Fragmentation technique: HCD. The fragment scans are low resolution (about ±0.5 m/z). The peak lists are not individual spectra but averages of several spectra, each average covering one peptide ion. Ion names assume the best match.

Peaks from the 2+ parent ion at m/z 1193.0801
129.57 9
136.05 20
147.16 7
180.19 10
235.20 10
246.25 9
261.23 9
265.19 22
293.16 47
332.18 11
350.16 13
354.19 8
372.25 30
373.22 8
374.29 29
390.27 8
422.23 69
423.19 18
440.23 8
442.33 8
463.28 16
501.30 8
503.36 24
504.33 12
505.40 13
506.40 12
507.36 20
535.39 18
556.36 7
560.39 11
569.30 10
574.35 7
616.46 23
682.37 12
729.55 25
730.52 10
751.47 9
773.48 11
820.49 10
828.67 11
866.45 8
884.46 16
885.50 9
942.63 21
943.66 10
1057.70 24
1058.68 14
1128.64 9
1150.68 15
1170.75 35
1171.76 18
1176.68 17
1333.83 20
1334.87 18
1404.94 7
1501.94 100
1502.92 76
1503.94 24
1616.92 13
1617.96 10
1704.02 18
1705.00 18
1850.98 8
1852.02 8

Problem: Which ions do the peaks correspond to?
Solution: 147.16 (y1 +K), 246.25 (y2 +V), 374.29 (y4 +GA), 503.36 (y5 +E), 616.46 (y6 +L), 729.55 (y7 +L), 828.67 (y8 +V), 942.63 (y9 +N), 1057.70 (y10 +D), 1170.75 (y11 +L), 1333.83 (y12 +Y), 1404.94 (y13 +A), 1501.94 (y14 +P), 1616.92 (y15 +D), 1704.02 (y16 +S), 1850.98 (y17 +M(ox)), 293.16 (b2 +YE), 422.23 (b3 +E), 535.39 (b4 +I), 682.37 (b5 +M(ox)), 884.46 (b7 +SD), 866.45 (b7-H2O), 265.19 (a2), 507.36 (a4), 751.47 (b6-H2O or y14²⁺), 423.19 (b3 M+1), 730.52 (y7 M+1), 885.50 (b7 M+1), 943.66 (y9 M+1), 1058.68 (y10 M+1), 1171.76 (y11 M+1), 1334.87 (y12 M+1), 1502.92 (y14 M+1), 1617.96 (y15 M+1), 1705.00 (y16 M+1), 1852.02 (y17 M+1)

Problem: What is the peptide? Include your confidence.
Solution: {"YEEIM(ox)SDPAYLDNVLLEGAVK": "near certain, 99%"}

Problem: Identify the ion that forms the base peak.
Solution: Ion: y14. m/z: 1501.94. Corresponds to the last 14 residues (PAYLDNVLLEGAVK), charge 1+.

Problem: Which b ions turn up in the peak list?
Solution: b2, b3, b4, b5 and b7.